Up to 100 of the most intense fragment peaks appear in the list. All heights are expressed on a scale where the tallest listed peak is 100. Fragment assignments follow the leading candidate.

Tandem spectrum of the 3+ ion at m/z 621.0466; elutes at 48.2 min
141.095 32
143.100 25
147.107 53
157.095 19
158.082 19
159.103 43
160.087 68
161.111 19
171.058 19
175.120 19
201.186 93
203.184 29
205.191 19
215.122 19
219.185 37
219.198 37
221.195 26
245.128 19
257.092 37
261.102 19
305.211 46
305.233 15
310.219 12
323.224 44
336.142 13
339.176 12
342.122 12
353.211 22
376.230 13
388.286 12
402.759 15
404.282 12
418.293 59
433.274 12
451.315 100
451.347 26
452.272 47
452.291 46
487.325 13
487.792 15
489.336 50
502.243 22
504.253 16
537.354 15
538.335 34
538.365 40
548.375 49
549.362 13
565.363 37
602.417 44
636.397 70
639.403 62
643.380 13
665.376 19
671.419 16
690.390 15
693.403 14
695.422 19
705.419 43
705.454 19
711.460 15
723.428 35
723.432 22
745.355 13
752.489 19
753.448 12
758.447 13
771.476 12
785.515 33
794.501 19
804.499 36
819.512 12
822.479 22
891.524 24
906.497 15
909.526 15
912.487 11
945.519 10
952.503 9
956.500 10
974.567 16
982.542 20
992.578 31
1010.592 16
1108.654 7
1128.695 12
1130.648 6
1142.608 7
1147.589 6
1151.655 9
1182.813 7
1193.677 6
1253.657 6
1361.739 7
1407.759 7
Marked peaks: 305.211 is cleaved tag, 451.315 is y1, 565.363 is b2, 636.397 is b3, 639.403 is y3, 705.419 is y11^2+, 723.432 is b4, 752.489 is y4, 804.499 is b5-H2O, 891.524 is b6-H2O, 909.526 is b6, 992.578 is b7-H2O, 1010.592 is b7
Candidate: (itraq8)-FLASVSTVLTSK(itraq8)
Match probability: 0.50
Other candidates: (itraq8)-FIASVSTVLTSK(itraq8) - 0.50
These differ only by I and L, which have the same mass.

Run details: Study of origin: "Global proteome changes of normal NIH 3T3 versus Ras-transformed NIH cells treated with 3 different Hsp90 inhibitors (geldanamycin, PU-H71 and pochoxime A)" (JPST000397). The sample analysed here came from Mus musculus. Sample details: material: cultured fibroblast cells; time: 24 h treatment; medium: DMEM with 10% fetal bovine serum; mixed in run: normal NIH-3T3 and Ras-transformed NIH-3T3 cells treated with vehicle (DMSO), geldanamycin, PU-H71 or pochoxime A. Digested with trypsin. Measurements were performed with TripleTOF 5600 as the instrument.